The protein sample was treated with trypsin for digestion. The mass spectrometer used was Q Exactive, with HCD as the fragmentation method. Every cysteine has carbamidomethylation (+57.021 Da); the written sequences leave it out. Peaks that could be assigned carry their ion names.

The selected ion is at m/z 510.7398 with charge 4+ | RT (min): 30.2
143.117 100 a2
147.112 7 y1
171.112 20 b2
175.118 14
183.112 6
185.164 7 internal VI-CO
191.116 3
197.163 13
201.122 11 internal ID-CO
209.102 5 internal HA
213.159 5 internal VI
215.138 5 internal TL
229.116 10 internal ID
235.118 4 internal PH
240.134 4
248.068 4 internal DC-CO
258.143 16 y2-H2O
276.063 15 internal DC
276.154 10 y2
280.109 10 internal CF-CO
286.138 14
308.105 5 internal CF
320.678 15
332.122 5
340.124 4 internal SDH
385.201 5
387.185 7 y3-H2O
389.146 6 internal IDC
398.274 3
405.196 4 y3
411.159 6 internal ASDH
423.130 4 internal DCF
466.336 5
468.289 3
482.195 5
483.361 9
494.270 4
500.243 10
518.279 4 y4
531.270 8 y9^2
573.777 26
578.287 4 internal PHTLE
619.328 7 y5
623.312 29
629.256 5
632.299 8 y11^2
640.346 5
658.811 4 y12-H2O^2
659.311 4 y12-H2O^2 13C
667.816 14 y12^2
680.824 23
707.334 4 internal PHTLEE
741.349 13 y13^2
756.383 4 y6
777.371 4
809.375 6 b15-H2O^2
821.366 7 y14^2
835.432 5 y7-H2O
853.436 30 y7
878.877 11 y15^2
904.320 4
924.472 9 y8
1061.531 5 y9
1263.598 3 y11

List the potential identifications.
AVIDCFASDHAPHTLEEK
Confidence: 0.99
Competing matches: none close

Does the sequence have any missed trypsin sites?
No missed sites.

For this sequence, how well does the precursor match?
The calculated m/z comes out at 510.7427, for an error of -5.7 ppm.